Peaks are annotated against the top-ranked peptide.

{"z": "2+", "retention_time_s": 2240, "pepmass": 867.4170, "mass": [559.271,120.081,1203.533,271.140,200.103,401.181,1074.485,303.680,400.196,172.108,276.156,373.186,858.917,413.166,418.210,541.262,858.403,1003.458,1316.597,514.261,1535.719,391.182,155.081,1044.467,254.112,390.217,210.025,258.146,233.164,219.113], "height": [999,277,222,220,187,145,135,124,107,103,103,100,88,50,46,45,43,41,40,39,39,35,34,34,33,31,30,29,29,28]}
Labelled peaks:
  276.156 y2 +EK
  391.182 y3 +D
  559.271 y5 +PA
  1003.458 y9
  1074.485 y10 +A
  1203.533 y11 +E
  200.103 b2 +QA
  271.140 b3 +A
  418.210 b4 +F
  258.146 y2-H2O
  541.262 y5-H2O
  254.112 b3-NH3
  400.196 b4-H2O
  401.181 b4-NH3
  514.261 b5-NH3
  1044.467 b10-H2O
  172.108 a2
  858.403 parent-H2O^2
  219.113 internal AF
  413.166 internal PADE
  120.081 imm(F)
Ranking:
1. QAAFIEADDTIPADEK (prob. 0.80)
2. QAAFIEADESIPADEK (prob. 0.10)
Precursor neutral mass: 1732.819 Da

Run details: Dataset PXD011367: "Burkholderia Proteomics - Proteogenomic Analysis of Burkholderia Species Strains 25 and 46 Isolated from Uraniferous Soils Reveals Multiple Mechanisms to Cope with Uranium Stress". The sample is from Burkholderia sp. H5.7(2011). Conditions of this sample: strain: SRS-46; genome: SAMN08567954; material: cells; treatment: uranyl nitrate; dose: 1000 µM uranium; time: 1 day; medium: 4 M medium with 0.04% yeast extract. Proteolysis: trypsin. The experiment used Q Exactive as its mass spectrometer.